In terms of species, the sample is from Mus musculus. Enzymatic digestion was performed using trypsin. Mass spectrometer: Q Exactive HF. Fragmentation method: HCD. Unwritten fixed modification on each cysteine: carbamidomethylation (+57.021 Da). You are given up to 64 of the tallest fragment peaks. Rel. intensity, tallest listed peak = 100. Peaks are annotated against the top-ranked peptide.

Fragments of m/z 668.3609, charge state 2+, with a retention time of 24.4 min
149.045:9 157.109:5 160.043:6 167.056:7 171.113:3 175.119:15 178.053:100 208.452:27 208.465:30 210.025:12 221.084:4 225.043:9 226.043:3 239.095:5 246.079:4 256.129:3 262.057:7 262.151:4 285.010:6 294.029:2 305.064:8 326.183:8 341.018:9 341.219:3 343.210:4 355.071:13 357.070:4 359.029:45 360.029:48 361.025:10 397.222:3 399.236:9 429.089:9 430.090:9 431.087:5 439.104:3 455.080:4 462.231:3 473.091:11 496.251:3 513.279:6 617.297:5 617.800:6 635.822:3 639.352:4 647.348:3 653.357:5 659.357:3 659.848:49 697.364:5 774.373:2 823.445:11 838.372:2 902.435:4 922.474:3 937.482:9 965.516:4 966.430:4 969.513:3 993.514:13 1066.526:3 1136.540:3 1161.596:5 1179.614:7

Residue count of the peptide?
Its length is 12 residues.

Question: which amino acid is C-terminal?
Arginine, R.

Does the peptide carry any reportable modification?
No, there is none to report.

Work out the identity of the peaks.
157.109: y1-H2O
175.119: y1
326.183: y3-NH3
343.210: y3
397.222: y4-NH3
399.236: b3
496.251: b4-NH3
513.279: b4
639.352: y6
659.357: precursor-H2O^2+
659.848: precursor-NH3^2+
697.364: b6
823.445: y8
922.474: b8
937.482: y9
965.516: a9
993.514: b9
1066.526: y10
1161.596: b11
1179.614: y11

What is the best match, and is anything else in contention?
RLENPSPQAPAR
Match probability: 0.99

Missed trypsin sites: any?
1, C-terminal to R1.

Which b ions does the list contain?
b3, b4, b6, b8, b9 and b11.

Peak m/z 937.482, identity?
That's y9 at m/z 937.482, in other words the last 9 residues (NPSPQAPAR), charge 1+.